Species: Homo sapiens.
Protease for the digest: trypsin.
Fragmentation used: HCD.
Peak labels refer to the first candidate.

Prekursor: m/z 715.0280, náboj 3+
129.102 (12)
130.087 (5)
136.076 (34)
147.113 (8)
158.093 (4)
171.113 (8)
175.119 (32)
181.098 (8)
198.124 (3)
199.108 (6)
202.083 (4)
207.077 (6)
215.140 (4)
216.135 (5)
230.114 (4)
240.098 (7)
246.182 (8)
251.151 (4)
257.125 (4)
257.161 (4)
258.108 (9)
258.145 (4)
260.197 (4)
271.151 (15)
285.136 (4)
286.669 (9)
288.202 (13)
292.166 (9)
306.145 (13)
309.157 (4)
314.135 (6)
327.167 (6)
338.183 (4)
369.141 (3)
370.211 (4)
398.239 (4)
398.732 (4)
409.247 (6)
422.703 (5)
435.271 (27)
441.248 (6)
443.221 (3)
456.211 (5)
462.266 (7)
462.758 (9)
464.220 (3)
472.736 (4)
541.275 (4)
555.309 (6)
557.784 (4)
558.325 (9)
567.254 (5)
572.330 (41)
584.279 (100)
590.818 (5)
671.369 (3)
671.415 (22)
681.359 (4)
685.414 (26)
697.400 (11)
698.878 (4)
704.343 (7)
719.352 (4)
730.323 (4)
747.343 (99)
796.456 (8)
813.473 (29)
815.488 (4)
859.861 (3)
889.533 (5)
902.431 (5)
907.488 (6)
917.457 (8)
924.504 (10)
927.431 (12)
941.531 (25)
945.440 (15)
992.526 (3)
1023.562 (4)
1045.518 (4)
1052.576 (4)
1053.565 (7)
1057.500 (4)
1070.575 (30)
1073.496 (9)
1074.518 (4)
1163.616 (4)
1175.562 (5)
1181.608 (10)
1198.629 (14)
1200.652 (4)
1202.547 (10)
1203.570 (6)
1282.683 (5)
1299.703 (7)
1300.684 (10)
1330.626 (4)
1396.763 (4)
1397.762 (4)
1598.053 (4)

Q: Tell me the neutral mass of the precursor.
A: 2142.062 Da, from (m/z − 1.00728) × 3.

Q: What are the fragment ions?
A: y1 175.119; y2 288.202; y3 435.271; y4 572.330; y4^2 286.669; y5 685.414; y6 813.473; y7 941.531; y8 1070.575; y9 1198.629; b2 271.151; b5 584.279; b6 747.343; b7^2 422.703; b8 945.440; b9 1073.496; b10 1202.547; y1-NH3 158.093; y4-NH3 555.309; y7-NH3 924.504; y7-NH3^2 462.758; y9-NH3 1181.608; y9-H2O^2 590.818; b5-NH3 567.254; b8-H2O 927.431; b8-H2O^2 464.220; a6 719.352; internal-PT-CO 171.113; internal-PT-H2O 181.098; internal-PT 199.108; internal-TQ 230.114; internal-QE-H2O 240.098; internal-LH 251.151; internal-QQ 257.125; internal-QE 258.108; internal-HF 285.136; internal-PTQ-H2O 309.157; internal-PTD 314.135; internal-PTQ 327.167; internal-QQL 370.211; internal-PTQE 456.211; immonium Y 136.076

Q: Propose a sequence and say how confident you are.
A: [Carbamyl]-ARPTDYPTQEQQLHFIR 99%

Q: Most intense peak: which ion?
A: Peak at m/z 584.279, assigned b5: the first 5 residues (ARPTD), charge 1+.

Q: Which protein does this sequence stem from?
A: Choline/ethanolamine kinase (CHKB, Q9Y259), residues 298 to 314.

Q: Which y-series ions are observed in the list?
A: y1, y2, y3, y4, y5, y6, y7, y8 and y9.